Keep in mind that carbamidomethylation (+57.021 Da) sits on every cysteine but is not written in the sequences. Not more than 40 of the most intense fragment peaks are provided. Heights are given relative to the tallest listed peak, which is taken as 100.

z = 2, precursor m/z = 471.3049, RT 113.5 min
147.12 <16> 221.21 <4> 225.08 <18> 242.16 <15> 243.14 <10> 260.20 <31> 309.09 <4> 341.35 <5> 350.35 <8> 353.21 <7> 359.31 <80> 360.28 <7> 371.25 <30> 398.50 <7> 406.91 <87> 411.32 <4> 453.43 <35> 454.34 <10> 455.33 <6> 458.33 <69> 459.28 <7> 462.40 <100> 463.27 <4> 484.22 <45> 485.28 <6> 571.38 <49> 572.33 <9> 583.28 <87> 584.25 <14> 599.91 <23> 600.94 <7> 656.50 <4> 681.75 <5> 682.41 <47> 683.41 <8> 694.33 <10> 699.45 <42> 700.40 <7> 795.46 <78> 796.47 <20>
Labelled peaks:
147.12 → y1
225.08 → b2-H2O
242.16 → y2-H2O
260.20 → y2
341.35 → y3-H2O
350.35 → y6++
353.21 → b3-H2O
359.31 → y3
360.28 → y3 13C
371.25 → b3
406.91 → y7++
458.33 → y4
459.28 → y4 13C
462.40 → precursor-H2O++
484.22 → b4
485.28 → b4 13C
571.38 → y5
572.33 → y5 13C
583.28 → b5
584.25 → b5 13C
682.41 → b6
683.41 → b6 13C
699.45 → y6
700.40 → y6 13C
795.46 → b7
796.47 → b7 13C
Interpretation: [+42.0106]-SLQLVVIK [confident]
PTMs: acetylation on the N-terminus; Formula: C44H80N10O12; Calculated mass: 940.5957 Da; Precursor error: -0.5 ppm; Residues whose order the peaks leave open: none

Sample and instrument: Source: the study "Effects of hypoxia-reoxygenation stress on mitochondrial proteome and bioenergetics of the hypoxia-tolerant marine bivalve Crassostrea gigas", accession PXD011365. Taxonomy: Magallana gigas. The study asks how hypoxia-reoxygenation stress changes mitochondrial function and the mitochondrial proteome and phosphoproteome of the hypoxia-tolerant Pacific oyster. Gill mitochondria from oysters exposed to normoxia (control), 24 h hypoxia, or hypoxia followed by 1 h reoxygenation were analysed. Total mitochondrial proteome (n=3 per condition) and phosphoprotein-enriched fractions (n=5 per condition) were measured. Sample details: material: gill mitochondria; extract: phosphoprotein-enriched mitochondrial proteins. Digest: trypsin. Precursor fragmentation: CID. Fragment tolerance: 0.5 m/z.